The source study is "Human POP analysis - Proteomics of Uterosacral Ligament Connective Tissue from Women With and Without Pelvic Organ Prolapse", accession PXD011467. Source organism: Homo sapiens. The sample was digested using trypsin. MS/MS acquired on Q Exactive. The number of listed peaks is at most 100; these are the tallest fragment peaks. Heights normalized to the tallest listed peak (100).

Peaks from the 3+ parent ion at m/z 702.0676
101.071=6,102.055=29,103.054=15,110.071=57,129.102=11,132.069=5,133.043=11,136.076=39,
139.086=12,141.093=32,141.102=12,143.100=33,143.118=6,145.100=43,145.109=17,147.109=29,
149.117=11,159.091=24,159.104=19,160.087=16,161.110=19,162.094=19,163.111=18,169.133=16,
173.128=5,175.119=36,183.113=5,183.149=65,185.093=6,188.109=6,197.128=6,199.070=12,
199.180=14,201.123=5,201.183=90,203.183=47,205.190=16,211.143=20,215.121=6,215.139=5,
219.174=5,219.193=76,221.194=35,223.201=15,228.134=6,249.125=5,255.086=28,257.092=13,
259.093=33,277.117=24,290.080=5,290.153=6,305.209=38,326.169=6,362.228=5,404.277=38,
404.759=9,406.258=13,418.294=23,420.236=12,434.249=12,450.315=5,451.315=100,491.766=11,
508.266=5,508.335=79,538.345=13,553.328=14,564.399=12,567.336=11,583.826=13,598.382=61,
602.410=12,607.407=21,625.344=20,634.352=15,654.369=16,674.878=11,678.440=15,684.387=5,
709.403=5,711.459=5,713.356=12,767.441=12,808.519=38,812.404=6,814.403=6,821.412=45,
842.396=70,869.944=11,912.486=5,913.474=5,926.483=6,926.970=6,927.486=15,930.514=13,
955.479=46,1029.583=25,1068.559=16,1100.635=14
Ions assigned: 133.043 is C(cam) immonium, 305.209 is cleaved tag, 404.759 is y4++, 406.258 is b1+, 451.315 is y1+, 553.328 is b2+, 598.382 is y2+, 711.459 is y3+, 713.356 is b3+, 808.519 is y4+, 814.403 is a4+, 842.396 is b4+, 927.486 is a5+, 955.479 is b5+, 1068.559 is b6+
Plausible peptides:
- (itraq8)-TFC(cam)Q(deam)LILDPIFK(itraq8) 0.99
Formula: C85[13C]14H158N20[15N]2O25S; Theoretical neutral mass: 2103.1900 Da; Precursor error: -4.3 ppm; Backbone bonds with an ion: 10 of 11; Protein's organism: Homo sapiens